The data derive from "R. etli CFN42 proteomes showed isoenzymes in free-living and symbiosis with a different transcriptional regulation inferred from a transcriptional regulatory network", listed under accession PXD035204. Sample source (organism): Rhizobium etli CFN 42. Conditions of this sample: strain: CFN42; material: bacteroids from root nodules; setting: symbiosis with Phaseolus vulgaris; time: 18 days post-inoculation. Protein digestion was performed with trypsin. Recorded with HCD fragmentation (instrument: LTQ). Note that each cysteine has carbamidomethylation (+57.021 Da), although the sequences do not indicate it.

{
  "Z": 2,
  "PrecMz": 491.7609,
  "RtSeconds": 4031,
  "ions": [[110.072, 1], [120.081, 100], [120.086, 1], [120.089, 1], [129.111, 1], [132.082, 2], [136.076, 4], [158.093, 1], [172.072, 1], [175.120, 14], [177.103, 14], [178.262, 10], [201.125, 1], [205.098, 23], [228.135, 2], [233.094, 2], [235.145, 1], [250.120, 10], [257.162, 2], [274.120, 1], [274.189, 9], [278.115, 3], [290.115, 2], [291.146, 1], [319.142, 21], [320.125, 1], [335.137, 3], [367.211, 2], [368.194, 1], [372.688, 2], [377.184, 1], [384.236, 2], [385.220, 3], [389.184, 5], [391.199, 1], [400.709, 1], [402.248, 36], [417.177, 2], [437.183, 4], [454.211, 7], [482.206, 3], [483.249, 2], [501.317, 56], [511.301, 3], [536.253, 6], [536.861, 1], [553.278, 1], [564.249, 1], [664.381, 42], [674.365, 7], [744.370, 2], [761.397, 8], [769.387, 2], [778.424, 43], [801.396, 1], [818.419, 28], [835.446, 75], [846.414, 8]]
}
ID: FGNYVQVR - very strong
PTMs: none
Calculated mass: 981.5032 Da
Intensity explained: 88%
Fragment assignments: 120.08 is immonium F; 136.08 is immonium Y; 158.09 is y1-17; 172.07 is internal-GN; 175.12 is y1; 177.10 is a2; 205.10 is b2; 228.14 is internal-VQ; 250.12 is internal-NY-28; 257.16 is y2-17; 274.19 is y2; 278.12 is internal-NY; 291.15 is a3; 319.14 is b3; 335.14 is internal-GNY; 377.18 is internal-NYV; 384.24 is y3-18; 385.22 is y3-17; 391.20 is internal-YVQ; 402.25 is y3; 454.21 is a4; 482.21 is b4; 483.25 is p-17^2; 501.32 is y4; 564.25 is b5-17; 664.38 is y5; 761.40 is y6-17; 778.42 is y6; 818.42 is y7-17; 835.45 is y7